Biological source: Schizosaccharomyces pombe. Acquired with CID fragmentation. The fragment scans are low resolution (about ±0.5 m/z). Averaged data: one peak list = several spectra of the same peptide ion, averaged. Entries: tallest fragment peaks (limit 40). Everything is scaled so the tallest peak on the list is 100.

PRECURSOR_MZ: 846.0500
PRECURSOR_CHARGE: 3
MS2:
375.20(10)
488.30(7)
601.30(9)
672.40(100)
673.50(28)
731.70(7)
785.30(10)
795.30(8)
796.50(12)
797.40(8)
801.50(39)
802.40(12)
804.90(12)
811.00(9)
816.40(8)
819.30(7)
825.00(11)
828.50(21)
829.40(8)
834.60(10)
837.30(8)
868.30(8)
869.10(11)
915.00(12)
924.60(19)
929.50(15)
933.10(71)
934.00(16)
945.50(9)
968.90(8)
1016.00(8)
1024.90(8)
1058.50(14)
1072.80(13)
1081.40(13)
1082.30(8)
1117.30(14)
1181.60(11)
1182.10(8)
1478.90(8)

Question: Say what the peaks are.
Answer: y6 (672.40), b17++ (933.10), y7 (801.50), y6 isotope (673.50), y8 (929.50), b21++ (1117.30), y9 (1058.50), b20++ (1081.40), y14++ (796.50), y7 isotope (802.40), b22++ (1181.60), y3 (375.20), b5 (601.30), b9 (945.50), y18++ (968.90), b16++ (868.30), y19++ or b19++ (1024.90), b15-H2O++ (795.30), b8 (816.40)

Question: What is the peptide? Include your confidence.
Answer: KTEEIGSAEAM(ox)EGEEQEPSLAER (prob. 99%)

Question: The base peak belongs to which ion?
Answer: The peak at m/z 672.40 comes from y6, that is, the last 6 residues (PSLAER), charge 1+.